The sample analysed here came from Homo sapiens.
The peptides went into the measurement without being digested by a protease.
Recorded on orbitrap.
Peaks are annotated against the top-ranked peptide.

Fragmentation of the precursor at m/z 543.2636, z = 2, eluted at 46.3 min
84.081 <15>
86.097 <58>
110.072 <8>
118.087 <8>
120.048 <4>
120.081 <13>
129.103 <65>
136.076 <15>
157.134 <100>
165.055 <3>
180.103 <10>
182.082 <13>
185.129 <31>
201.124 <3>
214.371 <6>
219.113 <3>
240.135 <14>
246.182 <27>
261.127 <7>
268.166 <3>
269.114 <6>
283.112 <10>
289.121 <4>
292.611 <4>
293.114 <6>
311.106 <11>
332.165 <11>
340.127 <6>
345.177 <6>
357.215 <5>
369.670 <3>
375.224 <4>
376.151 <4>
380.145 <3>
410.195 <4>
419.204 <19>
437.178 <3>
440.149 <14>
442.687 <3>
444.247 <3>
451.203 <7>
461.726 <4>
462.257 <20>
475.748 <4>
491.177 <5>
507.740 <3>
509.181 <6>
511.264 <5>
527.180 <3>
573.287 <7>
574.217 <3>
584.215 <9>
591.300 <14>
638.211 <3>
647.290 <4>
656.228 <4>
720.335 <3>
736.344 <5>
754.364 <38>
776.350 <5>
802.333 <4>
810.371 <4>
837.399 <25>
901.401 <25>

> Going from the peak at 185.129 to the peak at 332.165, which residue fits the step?
The observed gap, 147.036, agrees with the residue mass of methionine (M) with oxidation, 147.035.

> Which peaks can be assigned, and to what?
| m/z | ion |
|---|---|
| 84.08 | immonium K-NH3 |
| 86.10 | immonium L/I |
| 118.09 | y1 |
| 136.08 | immonium Y |
| 157.13 | a2 |
| 185.13 | b2 |
| 246.18 | y2 |
| 261.13 | int LM[+15.9949] |
| 268.17 | b3-CH4SO |
| 283.11 | int M[+15.9949]Y-CO |
| 293.11 | int YE |
| 311.11 | int M[+15.9949]Y |
| 332.17 | b3 |
| 345.18 | int SEK |
| 357.22 | y3-H2O |
| 375.22 | y3 |
| 380.15 | int YES |
| 419.20 | y7-CH4SO^2+ |
| 440.15 | int M[+15.9949]YE |
| 442.69 | y7-NH3^2+ |
| 444.25 | y4-H2O |
| 451.20 | y7^2+ |
| 462.26 | y4 |
| 475.75 | y8-CH4SO^2+ |
| 507.74 | y8^2+ |
| 511.26 | precursor-CH4SO^2+ |
| 527.18 | int M[+15.9949]YES |
| 573.29 | y5-H2O |
| 591.30 | y5 |
| 754.36 | y6 |
| 776.35 | b7-CH4SO |
| 837.40 | y7-CH4SO |
| 901.40 | y7 |

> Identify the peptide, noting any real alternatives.
- ALM[+15.9949]YESEKV [0.99]

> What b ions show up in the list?
b2 and b3.

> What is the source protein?
Synaptosomal-associated protein 29 (SNAP29, O95721), residues 65 to 73.

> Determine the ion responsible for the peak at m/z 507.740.
That's y8^2+ at m/z 507.740, in other words the last 8 residues (LMYESEKV), charge 2+.